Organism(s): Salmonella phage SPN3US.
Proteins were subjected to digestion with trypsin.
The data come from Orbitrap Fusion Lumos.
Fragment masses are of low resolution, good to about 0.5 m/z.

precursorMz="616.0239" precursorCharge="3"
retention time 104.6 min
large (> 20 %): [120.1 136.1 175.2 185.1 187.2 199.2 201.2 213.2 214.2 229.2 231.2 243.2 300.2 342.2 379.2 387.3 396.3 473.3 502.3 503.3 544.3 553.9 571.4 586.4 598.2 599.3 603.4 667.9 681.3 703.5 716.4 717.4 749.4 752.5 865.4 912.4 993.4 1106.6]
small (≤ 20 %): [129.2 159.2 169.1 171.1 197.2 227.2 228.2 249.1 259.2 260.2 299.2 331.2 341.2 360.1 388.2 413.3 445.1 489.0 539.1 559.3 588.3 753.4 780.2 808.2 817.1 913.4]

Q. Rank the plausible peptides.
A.
1. VNQVAEVLQLAHLLE[+14.0157]R	0.90

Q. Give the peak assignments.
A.
175.2: y1
544.3: y4
681.3: y5
341.2: y5^2+
752.5: y6
865.4: y7
993.4: y8
1106.6: y9
553.9: y9^2+
603.4: y10^2+
667.9: y11^2+
703.5: y12^2+
502.3: y13^3+
817.1: y14^2+
214.2: b2
342.2: b3
413.3: y3-H2O or a4
753.4: y6 M+1